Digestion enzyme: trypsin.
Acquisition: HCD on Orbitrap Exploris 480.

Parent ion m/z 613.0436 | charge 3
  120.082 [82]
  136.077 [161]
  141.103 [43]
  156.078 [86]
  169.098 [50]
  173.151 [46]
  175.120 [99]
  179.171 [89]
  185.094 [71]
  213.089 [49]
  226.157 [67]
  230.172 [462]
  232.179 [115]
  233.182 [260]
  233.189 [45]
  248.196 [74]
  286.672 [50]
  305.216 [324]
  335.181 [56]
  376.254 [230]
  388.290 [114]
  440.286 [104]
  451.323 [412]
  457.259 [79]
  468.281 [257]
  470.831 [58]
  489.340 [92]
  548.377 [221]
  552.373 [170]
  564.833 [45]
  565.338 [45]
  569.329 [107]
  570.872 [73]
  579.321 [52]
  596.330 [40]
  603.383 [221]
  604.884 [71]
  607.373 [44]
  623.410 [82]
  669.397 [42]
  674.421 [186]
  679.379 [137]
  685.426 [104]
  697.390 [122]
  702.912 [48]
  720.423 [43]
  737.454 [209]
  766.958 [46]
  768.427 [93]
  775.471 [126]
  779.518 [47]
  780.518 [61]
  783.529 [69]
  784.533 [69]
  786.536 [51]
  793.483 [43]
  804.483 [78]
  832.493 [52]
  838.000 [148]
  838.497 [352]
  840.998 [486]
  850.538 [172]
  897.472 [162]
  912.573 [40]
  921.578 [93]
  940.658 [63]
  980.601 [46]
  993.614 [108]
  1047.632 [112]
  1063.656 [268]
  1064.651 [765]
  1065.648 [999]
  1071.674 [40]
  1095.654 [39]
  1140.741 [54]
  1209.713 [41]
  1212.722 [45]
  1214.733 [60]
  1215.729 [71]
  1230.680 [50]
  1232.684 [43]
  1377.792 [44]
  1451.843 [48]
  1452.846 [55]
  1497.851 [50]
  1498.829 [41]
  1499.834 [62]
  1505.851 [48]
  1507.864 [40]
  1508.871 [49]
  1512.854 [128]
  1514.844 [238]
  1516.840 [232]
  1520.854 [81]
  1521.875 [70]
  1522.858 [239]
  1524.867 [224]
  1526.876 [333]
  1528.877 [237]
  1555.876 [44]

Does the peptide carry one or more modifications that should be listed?
Yes, this peptide has a TMTpro tag on the N-terminus, a TMTpro tag on K7 and a TMTpro tag on K8.

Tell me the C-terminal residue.
The residue is lysine (K).

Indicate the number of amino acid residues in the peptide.
It has 8 residues.

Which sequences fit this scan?
[TMTpro]-YTQAEGK[TMTpro]K[TMTpro] - 98%

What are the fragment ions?
imm. Y (136.077), cleaved tag (305.216), a1 (440.286), y1 (451.323), b1 (468.281), y3++ (470.831), b2 (569.329), y5++ (570.872), precursor-NH3+++ (607.373), a3 (669.397), b3-H2O (679.379), y7++ (685.426), b3 (697.390), b4 (768.427), b5 (897.472), y3 (940.658), y5 (1140.741)